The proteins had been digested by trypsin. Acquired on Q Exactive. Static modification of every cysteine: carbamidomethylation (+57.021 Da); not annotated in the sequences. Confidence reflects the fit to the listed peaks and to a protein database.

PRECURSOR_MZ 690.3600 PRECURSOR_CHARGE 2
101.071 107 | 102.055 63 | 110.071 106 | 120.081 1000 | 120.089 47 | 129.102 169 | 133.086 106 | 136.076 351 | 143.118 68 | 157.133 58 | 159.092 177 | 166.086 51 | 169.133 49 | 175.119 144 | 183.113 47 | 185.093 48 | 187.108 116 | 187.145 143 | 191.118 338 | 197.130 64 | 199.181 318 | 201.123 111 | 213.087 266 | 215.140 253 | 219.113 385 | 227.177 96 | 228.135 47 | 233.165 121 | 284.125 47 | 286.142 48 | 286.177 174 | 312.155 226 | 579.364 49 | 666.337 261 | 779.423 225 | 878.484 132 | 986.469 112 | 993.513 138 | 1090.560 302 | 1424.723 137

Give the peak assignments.
175.119 = y1; 666.337 = y5; 779.423 = y6; 878.484 = y7; 993.513 = y8; 1090.560 = y9; 219.113 = b2; 191.118 = a2; 185.093 = internal-PD-CO; 213.087 = internal-PD; 284.125 = internal-APD; 312.155 = internal-PDV; 120.081 = F immonium; 159.092 = W immonium

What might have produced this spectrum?
AFAPDVLGWTFR [99%]

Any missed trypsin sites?
Missed cleavages: none.

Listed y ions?
y1, y5, y6, y7, y8 and y9.